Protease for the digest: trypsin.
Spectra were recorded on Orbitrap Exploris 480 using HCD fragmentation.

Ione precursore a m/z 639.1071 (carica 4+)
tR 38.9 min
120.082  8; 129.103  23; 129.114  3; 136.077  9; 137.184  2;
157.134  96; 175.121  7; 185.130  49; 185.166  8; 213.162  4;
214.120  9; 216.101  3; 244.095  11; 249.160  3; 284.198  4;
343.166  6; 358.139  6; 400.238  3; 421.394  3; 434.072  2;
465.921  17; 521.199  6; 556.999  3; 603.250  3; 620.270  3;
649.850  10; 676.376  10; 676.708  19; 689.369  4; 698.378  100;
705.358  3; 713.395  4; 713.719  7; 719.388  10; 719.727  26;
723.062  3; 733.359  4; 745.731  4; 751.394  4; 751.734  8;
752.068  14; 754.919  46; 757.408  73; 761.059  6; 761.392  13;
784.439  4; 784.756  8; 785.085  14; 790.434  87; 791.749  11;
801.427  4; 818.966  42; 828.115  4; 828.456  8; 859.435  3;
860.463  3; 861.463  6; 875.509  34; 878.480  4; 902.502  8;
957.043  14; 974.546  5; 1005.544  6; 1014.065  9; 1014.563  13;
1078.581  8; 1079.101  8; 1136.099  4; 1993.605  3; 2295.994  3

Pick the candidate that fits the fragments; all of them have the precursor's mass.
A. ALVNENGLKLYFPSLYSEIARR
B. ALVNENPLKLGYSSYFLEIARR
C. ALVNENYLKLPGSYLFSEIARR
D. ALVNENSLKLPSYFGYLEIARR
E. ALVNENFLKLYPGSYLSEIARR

C, that is, ALVNENYLKLPGSYLFSEIARR.

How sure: near certain
What each peak is: 698.378 y12++, 157.134 a2, 790.434 y20+++, 757.408 y19+++, 185.130 b2, 754.919 y13++, 818.966 y14++, 875.509 y15++, 676.708 y17+++ 13C, 465.921 y12+++, 957.043 y16++, 1014.563 y17++ 13C, 244.095 int NE, 649.850 y11++, 719.388 y18+++, 676.376 y17+++, 1014.065 y17++, 136.077 Imm-Y, 214.120 int VN, 120.082 Imm-F, 185.166 int LV-CO, 1078.581 y18++, 175.121 y1, 358.139 int NEN, 1005.544 y17-NH3++, 521.199 int NENY, 861.463 y7-NH3, 343.166 int VNE, 974.546 y8-NH3, 689.369 y12-H2O++, 878.480 y7, 284.198 b3, 213.162 int LV, 129.114 Imm-R, 216.101 int NE-CO